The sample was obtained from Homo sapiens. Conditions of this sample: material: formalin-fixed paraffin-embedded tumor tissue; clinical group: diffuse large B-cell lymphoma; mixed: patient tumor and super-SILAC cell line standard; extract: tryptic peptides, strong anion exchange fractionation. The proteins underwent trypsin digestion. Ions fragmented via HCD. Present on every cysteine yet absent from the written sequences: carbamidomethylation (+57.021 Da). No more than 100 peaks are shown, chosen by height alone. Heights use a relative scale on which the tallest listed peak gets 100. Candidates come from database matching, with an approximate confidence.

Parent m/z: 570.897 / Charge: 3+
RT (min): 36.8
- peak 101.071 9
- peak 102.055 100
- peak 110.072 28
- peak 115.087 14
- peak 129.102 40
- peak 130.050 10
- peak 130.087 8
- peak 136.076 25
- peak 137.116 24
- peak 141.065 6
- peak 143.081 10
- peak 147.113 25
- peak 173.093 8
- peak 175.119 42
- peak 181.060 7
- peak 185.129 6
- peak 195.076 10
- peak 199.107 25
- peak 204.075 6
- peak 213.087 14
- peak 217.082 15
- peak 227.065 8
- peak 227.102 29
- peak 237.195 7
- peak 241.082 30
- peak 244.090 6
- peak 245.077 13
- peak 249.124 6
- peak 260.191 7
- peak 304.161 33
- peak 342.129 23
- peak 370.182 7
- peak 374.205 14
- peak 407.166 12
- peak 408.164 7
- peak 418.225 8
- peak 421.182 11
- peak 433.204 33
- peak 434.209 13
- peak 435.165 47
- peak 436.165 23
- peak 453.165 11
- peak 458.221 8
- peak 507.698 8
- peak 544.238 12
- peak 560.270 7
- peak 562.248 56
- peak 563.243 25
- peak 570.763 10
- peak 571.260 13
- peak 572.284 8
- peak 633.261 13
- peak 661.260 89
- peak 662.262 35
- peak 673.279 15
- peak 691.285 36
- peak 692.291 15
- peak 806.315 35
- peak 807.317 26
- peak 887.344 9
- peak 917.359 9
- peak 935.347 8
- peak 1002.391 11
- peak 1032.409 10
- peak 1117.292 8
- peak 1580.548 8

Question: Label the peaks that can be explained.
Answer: 175.119 = y1 +R, 304.161 = y2 +E, 433.204 = y3 +E, 562.248 = y4 +E, 691.285 = y5 +E, 806.315 = y6 +D, 935.347 = y7 +E, 1032.409 = y8 +P, 453.165 = b4, 544.238 = y4-H2O, 673.279 = y5-H2O, 917.359 = y7-H2O, 507.698 = y8-H2O²⁺, 241.082 = b2-H2O, 435.165 = b4-H2O, 661.260 = b6-H2O, 887.344 = b8-H2O, 1002.391 = b9-H2O, 102.055 = a1, 199.107 = int PE-CO, 217.082 = int ED-CO, 227.065 = int ED-H2O, 227.102 = int PE, 245.077 = int ED, 342.129 = int PED, 421.182 = int EGHP, 110.072 = H immonium, 434.209 = y3 13C, 436.165 = b4-H2O 13C, 662.262 = b6-H2O 13C, 692.291 = y5 13C, 807.317 = y6 13C

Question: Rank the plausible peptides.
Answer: EEGHPEPEDEEEER (99%)